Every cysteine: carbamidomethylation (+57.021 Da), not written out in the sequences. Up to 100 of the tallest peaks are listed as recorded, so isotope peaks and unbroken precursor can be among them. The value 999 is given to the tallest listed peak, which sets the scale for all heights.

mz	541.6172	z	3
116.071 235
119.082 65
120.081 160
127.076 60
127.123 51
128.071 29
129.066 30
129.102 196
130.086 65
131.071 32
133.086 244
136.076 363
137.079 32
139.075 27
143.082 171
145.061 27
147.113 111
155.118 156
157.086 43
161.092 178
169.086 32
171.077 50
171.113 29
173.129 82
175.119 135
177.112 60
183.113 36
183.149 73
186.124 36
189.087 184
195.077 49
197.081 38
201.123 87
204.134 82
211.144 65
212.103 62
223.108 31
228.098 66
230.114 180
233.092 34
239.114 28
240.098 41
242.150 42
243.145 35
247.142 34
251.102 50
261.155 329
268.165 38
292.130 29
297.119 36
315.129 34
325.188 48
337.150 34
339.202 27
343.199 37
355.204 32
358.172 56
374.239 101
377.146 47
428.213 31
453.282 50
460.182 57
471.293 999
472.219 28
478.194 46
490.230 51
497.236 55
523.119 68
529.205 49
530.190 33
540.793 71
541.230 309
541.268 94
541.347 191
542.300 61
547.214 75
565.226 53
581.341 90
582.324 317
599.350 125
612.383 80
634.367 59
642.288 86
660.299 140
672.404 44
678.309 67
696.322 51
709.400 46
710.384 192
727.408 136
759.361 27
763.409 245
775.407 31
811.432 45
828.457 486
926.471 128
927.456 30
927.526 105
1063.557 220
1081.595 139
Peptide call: STGSYSLVTQQPLGGK
Confidence in the match: very strong, 99%
Other possibilities: none in contention
Modified residues: none; Formula: C70H115N19O25; Theoretical neutral mass: 1621.8312 Da; Error: -0.8 ppm; Cleavages seen: 10 of 15; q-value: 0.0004; Observed mass: 1621.830 Da
Explained peaks:
  147.11 y(1)
  204.13 y(2)
  261.16 y(3)
  374.24 y(4)
  471.29 y(5)
  599.35 y(6)
  727.41 y(7)
  828.46 y(8)
  927.53 y(9)
  189.09 b(2)
  696.32 b(7)
  129.10 y(1)-H2O
  130.09 y(1)-NH3
  186.12 y(2)-H2O
  243.15 y(3)-H2O
  582.32 y(6)-NH3
  710.38 y(7)-NH3
  811.43 y(8)-NH3
  171.08 b(2)-H2O
  228.10 b(3)-H2O
  315.13 b(4)-H2O
  478.19 b(5)-H2O
  565.23 b(6)-H2O
  678.31 b(7)-H2O
  161.09 a(2)
  145.06 internal GS
  171.11 internal LG
  173.13 internal SL-CO
  183.11 internal SL-H2O
  183.15 internal PL-CO
  201.12 internal SL
  211.14 internal PL
  212.10 internal TQ-H2O
  223.11 internal SY-CO
  230.11 internal TQ
  233.09 internal SY-H2O
  251.10 internal SY
  268.17 internal PLG
  325.19 internal PLGG
  339.20 internal QPL
  358.17 internal TQQ
  136.08 immonium Y
  137.08 immonium Y isotope

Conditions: Peptides were generated by digestion with trypsin. Acquisition instrument: Q Exactive. The software merged each recognised isotope cluster into one peak at charge 1.